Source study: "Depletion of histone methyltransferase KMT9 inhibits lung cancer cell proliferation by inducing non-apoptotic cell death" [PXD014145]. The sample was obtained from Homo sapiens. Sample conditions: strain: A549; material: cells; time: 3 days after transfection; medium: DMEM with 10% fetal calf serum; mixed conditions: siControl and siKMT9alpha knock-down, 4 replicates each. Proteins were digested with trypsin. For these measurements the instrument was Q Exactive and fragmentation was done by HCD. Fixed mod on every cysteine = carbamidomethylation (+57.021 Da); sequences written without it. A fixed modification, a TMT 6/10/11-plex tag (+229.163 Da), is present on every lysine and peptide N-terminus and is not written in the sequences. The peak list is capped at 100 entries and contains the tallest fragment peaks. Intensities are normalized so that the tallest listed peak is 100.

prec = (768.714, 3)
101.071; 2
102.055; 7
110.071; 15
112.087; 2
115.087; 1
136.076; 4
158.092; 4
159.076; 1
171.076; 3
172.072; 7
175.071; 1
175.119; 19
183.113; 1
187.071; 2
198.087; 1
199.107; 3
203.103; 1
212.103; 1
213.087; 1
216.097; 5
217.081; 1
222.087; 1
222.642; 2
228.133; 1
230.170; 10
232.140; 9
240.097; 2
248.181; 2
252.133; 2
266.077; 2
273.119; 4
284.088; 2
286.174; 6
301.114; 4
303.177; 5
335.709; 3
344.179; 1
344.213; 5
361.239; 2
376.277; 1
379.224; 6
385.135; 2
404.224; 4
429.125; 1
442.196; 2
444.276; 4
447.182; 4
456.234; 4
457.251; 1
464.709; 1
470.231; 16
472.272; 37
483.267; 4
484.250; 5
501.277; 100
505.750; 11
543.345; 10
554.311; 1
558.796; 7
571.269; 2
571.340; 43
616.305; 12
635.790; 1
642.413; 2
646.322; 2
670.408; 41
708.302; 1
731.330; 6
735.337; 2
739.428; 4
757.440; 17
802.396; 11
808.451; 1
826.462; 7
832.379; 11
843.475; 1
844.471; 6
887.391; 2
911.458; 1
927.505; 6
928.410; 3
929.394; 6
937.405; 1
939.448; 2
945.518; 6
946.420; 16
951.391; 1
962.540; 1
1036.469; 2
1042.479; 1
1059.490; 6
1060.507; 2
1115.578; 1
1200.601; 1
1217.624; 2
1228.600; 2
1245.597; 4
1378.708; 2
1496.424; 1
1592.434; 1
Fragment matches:
  175.119 y1
  232.140 y2
  303.177 y3
  404.224 y4
  501.277 y5
  616.305 y6
  731.330 y7
  832.379 y8
  946.420 y9
  344.213 b1
  472.272 b2
  571.340 b3
  670.408 b4
  757.440 b5
  844.471 b6
  945.518 b7
  158.092 y1-NH3
  483.267 y5-H2O
  484.250 y5-NH3
  928.410 y9-H2O
  929.394 y9-NH3
  464.709 y9-H2O++
  1042.479 y10-NH3
  554.311 b3-NH3
  739.428 b5-H2O
  826.462 b6-H2O
  927.505 b7-H2O
  1228.600 b10-NH3
  444.276 a2
  543.345 a3
  642.413 a4
  159.076 internal-GE-CO
  172.072 internal-NG
  175.071 internal-SS
  187.071 internal-GE
  198.087 internal-TN-H2O
  199.107 internal-PT
  213.087 internal-DP
  216.097 internal-TN
  217.081 internal-TD
  228.133 internal-QV
  273.119 internal-TNG
  286.174 internal-VVS
  301.114 internal-NGE
  101.071 immonium Q
  102.055 immonium E
  112.087 immonium R-NH3
  230.170 tag ion
Candidate: NQVVSSTNGELNTDDPTAGR
Estimated confidence: 99%
Runners-up: none in contention
Mods: only the fixed ones; Chemical formula: C90[13C]4H155N28[15N]O38; Bond coverage: 16 of 19; Order taken from the database: N8-L11